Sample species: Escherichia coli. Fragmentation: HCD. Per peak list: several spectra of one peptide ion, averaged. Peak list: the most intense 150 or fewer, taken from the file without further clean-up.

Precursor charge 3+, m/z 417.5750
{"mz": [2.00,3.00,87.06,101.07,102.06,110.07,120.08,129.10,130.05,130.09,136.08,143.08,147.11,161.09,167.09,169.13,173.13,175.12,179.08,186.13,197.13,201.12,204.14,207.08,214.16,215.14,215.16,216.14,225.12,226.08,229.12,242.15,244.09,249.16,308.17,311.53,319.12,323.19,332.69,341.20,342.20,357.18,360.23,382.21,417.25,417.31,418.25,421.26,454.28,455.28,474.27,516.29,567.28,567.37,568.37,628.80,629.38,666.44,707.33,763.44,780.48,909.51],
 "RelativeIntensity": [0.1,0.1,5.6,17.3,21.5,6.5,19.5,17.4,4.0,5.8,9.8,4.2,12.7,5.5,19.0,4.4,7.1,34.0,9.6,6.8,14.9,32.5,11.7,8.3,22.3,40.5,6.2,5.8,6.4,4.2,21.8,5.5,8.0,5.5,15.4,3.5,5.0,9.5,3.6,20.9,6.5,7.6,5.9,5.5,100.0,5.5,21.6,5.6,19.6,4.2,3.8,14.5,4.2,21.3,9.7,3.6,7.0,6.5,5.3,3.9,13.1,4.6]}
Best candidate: VELENVLLH[Carbamidomethyl]K (prob. 99%)
PTMs: carbamidomethylation on H9
Theoretical neutral mass: 1249.7030 Da
Protein: Respiratory nitrate reductase 1 alpha chain (narG, P09152)
Protein's organism: Escherichia coli
Order not shown by the fragments: V1-E2
Labelled peaks: y1 = 147.11, y2 = 341.20, y3 = 454.28, y4 = 567.37, y5 = 666.44, y6 = 780.48, y7 = 909.51, b2 = 229.12, y1-H2O = 129.10, y1-NH3 = 130.09, y2-H2O = 323.19, y6-NH3 = 763.44, b5-H2O = 567.28, a2 = 201.12, internal LEN = 357.18, internal LLH[Carbamidomethyl] = 421.26, N immonium = 87.06, E immonium = 102.06, H immonium = 110.07, y2+i = 342.20, y3+i = 455.28, y4+i = 568.37